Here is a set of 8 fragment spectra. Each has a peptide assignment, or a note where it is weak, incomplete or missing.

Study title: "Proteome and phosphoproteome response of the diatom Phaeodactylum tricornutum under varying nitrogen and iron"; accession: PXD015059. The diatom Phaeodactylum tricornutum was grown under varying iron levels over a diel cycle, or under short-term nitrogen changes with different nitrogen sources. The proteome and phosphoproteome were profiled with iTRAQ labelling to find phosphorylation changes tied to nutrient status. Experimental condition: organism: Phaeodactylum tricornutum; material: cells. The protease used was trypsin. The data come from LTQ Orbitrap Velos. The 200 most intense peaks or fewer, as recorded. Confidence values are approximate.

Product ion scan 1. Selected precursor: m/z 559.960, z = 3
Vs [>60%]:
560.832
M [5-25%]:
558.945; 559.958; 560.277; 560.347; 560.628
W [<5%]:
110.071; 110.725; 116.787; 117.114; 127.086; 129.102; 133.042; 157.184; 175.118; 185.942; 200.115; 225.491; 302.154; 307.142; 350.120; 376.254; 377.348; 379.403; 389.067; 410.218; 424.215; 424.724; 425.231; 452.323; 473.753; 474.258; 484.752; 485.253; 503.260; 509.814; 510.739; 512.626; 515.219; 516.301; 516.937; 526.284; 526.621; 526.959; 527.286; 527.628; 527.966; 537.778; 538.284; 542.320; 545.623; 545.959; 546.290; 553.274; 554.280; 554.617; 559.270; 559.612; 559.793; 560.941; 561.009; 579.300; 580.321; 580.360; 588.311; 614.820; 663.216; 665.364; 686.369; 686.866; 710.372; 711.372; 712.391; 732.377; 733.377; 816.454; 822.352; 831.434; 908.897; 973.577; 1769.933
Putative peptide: no reliable match

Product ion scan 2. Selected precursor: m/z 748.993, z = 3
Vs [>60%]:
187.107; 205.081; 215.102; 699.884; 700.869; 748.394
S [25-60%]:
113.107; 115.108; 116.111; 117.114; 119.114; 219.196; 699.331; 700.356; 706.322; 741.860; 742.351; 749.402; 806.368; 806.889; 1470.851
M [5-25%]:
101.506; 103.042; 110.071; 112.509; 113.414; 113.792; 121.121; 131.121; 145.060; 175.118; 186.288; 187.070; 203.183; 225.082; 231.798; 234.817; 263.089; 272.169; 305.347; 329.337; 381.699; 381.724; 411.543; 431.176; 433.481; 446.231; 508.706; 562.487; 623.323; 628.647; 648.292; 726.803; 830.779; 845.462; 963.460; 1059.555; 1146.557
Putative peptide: unidentified

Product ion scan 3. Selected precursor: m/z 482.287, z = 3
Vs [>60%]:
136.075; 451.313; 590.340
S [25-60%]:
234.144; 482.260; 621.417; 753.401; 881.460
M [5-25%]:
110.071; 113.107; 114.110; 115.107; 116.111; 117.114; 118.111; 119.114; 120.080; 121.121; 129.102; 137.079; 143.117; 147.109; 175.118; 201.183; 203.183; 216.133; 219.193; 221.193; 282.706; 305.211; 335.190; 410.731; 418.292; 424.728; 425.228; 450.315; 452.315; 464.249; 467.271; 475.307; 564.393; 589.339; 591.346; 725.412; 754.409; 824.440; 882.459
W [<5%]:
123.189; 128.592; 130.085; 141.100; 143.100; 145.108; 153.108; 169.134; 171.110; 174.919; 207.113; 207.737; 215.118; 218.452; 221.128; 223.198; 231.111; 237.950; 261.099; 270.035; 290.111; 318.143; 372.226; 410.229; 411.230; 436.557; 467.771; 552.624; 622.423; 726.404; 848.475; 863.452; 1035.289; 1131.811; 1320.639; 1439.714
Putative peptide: unassigned

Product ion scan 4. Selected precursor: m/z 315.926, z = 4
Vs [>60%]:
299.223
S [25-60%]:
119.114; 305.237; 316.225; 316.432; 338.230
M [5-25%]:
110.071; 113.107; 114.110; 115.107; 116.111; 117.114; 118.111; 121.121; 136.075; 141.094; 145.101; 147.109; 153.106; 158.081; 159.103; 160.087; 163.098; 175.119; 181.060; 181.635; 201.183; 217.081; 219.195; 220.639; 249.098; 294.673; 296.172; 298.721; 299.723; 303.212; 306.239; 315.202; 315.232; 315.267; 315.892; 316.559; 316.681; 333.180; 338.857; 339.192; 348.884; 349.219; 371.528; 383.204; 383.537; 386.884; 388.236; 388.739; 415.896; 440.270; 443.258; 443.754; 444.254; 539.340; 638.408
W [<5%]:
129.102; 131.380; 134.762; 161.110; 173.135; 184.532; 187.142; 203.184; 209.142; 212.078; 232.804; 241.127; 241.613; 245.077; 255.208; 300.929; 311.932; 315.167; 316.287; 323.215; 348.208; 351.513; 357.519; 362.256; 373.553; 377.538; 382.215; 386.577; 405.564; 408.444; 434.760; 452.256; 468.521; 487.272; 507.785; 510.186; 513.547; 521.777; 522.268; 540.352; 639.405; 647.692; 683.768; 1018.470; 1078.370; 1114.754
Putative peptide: IDEQHVVHKR
Estimated confidence: confident
Ions assigned: immonium H (110.071), y1 (175.119), y3^2 (220.639), y2 (303.212), y9^3 (383.204), y9^3 13C (383.537), y6^2 (388.236), y6^2 13C (388.739), y3 (440.270), y7-17^2 (443.754), y7-17^2 13C (444.254), y8-18^2 (507.785), y4 (539.340), y5 (638.408)

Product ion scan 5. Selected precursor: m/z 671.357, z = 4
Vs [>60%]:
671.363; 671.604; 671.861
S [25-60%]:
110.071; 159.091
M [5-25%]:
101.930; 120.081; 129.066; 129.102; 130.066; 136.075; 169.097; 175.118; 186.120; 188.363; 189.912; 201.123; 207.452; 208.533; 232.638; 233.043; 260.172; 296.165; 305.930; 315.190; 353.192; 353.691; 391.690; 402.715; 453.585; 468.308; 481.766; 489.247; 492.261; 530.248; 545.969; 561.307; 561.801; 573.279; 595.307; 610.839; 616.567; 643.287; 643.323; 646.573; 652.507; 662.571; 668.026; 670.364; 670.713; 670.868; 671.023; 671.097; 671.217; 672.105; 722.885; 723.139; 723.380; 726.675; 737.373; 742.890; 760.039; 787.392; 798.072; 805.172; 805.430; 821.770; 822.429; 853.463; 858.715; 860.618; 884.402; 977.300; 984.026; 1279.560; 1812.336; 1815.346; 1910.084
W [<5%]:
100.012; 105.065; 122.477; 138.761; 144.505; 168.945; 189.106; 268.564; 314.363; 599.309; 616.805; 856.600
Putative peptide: unknown

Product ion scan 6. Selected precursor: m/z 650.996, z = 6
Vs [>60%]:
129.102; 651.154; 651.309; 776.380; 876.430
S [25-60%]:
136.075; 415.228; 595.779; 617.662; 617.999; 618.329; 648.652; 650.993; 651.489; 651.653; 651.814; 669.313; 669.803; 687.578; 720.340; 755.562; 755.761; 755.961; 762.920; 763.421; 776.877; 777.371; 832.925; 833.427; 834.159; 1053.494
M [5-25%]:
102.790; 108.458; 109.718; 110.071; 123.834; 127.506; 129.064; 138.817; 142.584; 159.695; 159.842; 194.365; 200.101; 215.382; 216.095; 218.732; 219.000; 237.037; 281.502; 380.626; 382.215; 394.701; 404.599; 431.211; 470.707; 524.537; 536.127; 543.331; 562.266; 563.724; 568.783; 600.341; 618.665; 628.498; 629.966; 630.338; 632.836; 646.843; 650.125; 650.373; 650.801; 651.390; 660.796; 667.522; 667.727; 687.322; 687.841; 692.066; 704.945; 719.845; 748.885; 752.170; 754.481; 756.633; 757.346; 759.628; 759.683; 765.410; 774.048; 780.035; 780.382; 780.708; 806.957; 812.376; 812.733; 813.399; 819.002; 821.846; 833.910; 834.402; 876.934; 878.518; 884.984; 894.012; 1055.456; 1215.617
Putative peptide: KPEDVPVLYNHGGAYNERPAEVKVDFDC(cam)TGKPNGK
Estimated confidence: likely
Ions assigned: immonium H (110.071), y1-18 (129.102), immonium Y (136.075), y4 (415.228), y8^2 (431.211), y5 (543.331), y10^2 (562.266), y6 (600.341), b11^2 (646.843), y12-17^2 (660.796), y12^2 (669.313), b7 (765.410), b15-17^2 (812.376), b22^3 (812.733)

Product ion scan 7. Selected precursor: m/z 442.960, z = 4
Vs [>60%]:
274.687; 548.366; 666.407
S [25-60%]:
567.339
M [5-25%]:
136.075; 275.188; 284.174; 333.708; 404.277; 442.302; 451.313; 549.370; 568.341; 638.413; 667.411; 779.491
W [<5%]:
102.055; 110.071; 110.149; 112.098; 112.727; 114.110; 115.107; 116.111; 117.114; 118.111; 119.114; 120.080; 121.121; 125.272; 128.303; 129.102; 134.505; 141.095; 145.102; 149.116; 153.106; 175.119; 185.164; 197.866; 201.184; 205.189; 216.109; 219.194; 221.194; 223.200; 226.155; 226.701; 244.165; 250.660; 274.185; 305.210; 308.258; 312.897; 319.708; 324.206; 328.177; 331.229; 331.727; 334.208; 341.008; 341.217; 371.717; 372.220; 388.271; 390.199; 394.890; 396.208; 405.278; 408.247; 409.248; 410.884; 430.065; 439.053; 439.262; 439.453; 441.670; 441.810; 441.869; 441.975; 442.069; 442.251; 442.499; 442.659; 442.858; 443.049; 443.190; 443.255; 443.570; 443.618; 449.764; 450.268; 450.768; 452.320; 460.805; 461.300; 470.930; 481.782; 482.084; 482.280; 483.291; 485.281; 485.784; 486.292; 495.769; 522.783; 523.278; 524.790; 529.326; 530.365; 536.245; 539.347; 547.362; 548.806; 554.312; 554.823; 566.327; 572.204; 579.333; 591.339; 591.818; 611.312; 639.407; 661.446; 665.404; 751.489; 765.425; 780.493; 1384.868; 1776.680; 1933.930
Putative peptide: unidentified

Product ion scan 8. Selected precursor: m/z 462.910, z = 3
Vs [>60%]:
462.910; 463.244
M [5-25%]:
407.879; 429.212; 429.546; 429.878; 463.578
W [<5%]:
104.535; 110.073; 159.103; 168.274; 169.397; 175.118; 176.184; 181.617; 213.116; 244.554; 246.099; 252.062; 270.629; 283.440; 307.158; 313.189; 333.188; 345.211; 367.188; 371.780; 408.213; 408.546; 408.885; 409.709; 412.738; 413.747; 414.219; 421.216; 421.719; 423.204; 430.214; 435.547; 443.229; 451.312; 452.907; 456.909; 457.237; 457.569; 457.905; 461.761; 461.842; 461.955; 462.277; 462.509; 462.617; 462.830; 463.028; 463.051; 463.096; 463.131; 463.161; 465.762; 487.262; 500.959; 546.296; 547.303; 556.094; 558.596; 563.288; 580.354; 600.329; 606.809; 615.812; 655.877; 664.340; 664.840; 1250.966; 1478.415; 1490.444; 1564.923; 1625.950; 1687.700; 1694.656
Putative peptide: RANDRLDNVASR
Estimated confidence: probable
Ions assigned: y1 (175.118), b5^2 (307.158), y3 (333.188), b7^2 (421.216), b7^2 13C (421.719), precursor-18^3 (456.909), precursor-17^3 (457.237), precursor-17^3 13C (457.569), precursor-17^3 13C2 (457.905), precursor^3 (462.910), y8^2 (465.762), y5 (546.296), y5 13C (547.303), b10^2 (563.288), b11^2 (606.809), y11^2 (615.812)